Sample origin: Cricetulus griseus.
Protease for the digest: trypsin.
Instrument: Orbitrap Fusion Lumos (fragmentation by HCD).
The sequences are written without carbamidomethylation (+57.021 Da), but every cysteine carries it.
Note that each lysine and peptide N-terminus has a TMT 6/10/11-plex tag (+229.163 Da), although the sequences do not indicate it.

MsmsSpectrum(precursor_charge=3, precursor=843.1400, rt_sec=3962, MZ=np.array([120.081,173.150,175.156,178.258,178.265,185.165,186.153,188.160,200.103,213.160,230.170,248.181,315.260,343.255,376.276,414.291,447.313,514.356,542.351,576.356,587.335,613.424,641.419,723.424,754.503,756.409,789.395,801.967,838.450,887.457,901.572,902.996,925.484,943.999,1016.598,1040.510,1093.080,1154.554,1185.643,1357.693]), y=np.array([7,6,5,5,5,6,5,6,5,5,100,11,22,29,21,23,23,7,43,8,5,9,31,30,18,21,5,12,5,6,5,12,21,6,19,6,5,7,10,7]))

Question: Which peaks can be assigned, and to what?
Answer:
| m/z | ion |
|---|---|
| 376.276 | y1+ |
| 447.313 | y2+ |
| 576.356 | y3+ |
| 723.424 | y4+ |
| 838.450 | y5+ |
| 925.484 | y6+ |
| 1040.510 | y7+ |
| 1154.554 | y8+ |
| 756.409 | y9++ |
| 887.457 | y11++ |
| 943.999 | y12++ |
| 1093.080 | y15++ |
| 343.255 | b1+ |
| 414.291 | b2+ |
| 542.351 | b3+ |
| 641.419 | b4+ |
| 754.503 | b5+ |
| 901.572 | b6+ |
| 1016.598 | b7+ |
| 801.967 | b10++ |
| 902.996 | b12++ |
| 315.260 | a1+ |
| 514.356 | a3+ |
| 613.424 | a4+ |
| 185.165 | VI-CO internal |
| 200.103 | AQ internal |
| 213.160 | VI internal |
| 587.335 | DKN internal |
| 120.081 | F immonium |
| 230.170 | tag ion |

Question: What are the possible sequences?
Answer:
1. LAQVIFDKNDSDFEAK - 0.99